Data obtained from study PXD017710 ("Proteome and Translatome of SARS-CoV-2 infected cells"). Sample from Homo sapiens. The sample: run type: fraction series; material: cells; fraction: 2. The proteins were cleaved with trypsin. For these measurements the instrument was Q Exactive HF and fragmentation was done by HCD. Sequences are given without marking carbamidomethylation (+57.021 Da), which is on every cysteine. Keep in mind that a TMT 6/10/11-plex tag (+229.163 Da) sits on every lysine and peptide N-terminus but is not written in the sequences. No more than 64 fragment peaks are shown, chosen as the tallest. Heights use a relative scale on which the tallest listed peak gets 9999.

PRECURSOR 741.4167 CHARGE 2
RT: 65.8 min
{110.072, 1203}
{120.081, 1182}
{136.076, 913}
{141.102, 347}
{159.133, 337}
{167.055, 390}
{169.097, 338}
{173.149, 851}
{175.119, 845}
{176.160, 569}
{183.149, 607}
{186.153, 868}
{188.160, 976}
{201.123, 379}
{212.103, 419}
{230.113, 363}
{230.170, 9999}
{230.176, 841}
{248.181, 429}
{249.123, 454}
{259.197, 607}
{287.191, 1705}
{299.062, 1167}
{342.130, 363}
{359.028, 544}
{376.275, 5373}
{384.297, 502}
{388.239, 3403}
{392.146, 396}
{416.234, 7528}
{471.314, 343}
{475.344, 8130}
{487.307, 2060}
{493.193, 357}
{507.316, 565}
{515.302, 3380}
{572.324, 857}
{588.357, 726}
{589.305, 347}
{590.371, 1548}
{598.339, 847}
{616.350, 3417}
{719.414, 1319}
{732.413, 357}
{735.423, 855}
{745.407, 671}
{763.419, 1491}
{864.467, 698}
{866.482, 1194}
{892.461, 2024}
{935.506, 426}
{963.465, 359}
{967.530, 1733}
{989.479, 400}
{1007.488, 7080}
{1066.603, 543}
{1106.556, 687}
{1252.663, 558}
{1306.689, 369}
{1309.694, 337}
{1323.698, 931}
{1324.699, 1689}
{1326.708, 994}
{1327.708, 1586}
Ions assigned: 120.081 -> Imm-F; 201.123 -> int. VT; 230.170 -> tag ion; 249.123 -> int. TF; 259.197 -> a1; 287.191 -> b1; 376.275 -> y1; 388.239 -> a2; 392.146 -> int. FED; 416.234 -> b2; 475.344 -> y2; 487.307 -> a3; 493.193 -> int. TFED; 515.302 -> b3; 588.357 -> a4; 590.371 -> y3; 598.339 -> b4-H2O; 616.350 -> b4; 719.414 -> y4; 732.413 -> precursor-H2O^2; 735.423 -> a5; 745.407 -> b5-H2O; 763.419 -> b5; 864.467 -> a6; 866.482 -> y5; 892.461 -> b6; 967.530 -> y6; 989.479 -> b7-H2O; 1007.488 -> b7; 1066.603 -> y7; 1106.556 -> b8
Putative peptide: GEVTFEDVK, probability 0.99
PTMs: only the fixed ones | Molecular formula: C61[13C]8H110N12[15N]2O21 | Calculated monoisotopic mass: 1480.8179 Da | Precursor mass error: +0.6 ppm | Matched intensity: 76% | Bond coverage: 8 of 8 | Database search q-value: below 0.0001 | Species: Homo sapiens | Observed mass: 1480.819 Da | Stretches of unproven order: none